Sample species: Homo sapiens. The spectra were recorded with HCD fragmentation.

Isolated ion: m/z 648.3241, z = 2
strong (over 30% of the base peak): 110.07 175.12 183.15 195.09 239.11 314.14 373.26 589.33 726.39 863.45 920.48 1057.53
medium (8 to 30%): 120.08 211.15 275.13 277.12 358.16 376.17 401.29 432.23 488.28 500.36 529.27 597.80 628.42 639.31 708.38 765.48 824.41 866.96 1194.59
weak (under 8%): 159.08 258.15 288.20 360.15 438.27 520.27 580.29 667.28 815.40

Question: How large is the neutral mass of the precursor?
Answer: A neutral mass of 1294.634 Da follows from (m/z − 1.00728) × 2.

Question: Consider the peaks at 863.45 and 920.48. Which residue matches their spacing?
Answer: It works out to 57.03, which fits glycine (G) (residue mass 57.02).

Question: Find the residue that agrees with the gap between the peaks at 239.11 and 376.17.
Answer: A difference of 137.06 is observed; it matches histidine (H), residue mass 137.06.

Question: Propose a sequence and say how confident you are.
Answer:
1. THHGHHTDVVR - 99%

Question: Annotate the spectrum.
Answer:
  175.12 y1+
  373.26 y3+
  488.28 y4+
  589.33 y5+
  726.39 y6+
  863.45 y7+
  432.23 y7++
  920.48 y8+
  1057.53 y9+
  529.27 y9++
  1194.59 y10+
  597.80 y10++
  239.11 b2+
  376.17 b3+
  708.38 y6-H2O+
  520.27 y9-H2O++
  358.16 b3-H2O+
  195.09 int HG
  275.13 int HH
  110.07 immonium H

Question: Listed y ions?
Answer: y1, y3, y4, y5, y6, y7, y8, y9 and y10.

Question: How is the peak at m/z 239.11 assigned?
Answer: m/z 239.11 is labelled b2+, which refers to the first 2 residues (TH), charge 1+.

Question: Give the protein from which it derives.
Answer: Armadillo repeat-containing protein 6 (ARMC6, Q6NXE6), residues 230 to 240.